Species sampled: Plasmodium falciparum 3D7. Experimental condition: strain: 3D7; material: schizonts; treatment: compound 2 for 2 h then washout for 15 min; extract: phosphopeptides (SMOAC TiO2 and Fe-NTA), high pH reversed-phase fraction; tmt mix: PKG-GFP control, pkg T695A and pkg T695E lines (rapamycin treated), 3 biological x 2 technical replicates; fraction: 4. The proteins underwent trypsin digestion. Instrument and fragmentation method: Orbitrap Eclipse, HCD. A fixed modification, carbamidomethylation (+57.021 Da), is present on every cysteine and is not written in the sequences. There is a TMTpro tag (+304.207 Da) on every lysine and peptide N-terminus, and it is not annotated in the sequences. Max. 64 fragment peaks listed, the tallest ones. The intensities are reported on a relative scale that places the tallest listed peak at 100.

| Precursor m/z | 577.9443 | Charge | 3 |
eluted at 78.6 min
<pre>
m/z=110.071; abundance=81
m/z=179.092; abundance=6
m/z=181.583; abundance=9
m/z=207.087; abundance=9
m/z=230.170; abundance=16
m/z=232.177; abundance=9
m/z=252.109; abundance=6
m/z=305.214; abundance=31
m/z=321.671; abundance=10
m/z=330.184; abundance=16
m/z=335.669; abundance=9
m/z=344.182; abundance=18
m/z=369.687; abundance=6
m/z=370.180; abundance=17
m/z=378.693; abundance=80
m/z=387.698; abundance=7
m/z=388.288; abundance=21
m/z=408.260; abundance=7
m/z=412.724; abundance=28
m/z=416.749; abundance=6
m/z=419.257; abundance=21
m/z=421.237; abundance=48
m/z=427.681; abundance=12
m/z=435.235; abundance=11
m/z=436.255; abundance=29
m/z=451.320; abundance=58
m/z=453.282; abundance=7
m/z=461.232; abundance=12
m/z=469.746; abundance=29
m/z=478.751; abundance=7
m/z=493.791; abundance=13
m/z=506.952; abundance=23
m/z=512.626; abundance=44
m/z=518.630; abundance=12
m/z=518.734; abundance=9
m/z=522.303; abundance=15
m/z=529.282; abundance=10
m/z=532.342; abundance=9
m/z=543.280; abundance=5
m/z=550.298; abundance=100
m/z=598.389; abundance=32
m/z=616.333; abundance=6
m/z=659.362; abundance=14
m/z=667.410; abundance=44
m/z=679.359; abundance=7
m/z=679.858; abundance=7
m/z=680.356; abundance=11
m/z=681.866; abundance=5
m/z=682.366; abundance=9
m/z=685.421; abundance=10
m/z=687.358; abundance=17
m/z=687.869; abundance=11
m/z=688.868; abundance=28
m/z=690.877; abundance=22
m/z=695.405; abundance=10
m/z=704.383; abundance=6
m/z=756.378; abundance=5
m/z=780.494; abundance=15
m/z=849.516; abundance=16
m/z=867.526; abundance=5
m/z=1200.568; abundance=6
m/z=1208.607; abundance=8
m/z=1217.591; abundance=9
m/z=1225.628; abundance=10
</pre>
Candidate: MNHS(+79.97)LS(+79.97)FK (very strong)
Modifications: phosphorylation on S4 and phosphorylation on S6
Elemental formula: C58[13C]14H118N14[15N]4O24P2S
Monoisotopic mass: 1730.8113 Da
Mass error: -0.2 ppm
Bond coverage: 6 of 7
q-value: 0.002
Measured neutral mass: 1730.811 Da
Ions assigned: H immonium at 110.071; NH internal at 252.109; cleaved tag at 305.214; b3-NH3++ at 335.669; b3++ at 344.182; b4-H3PO4++ at 378.693; a1 at 408.260; b4++ at 427.681; b5-H3PO4++ at 435.235; b1 at 436.255; y1 at 451.320; b6-H3PO4++ at 518.734; a2 at 522.303; b2 at 550.298; y2 at 598.389; a3 at 659.362; y3-H3PO4 at 667.410; b3 at 687.358; b4-H3PO4 at 756.378; y4-H3PO4 at 780.494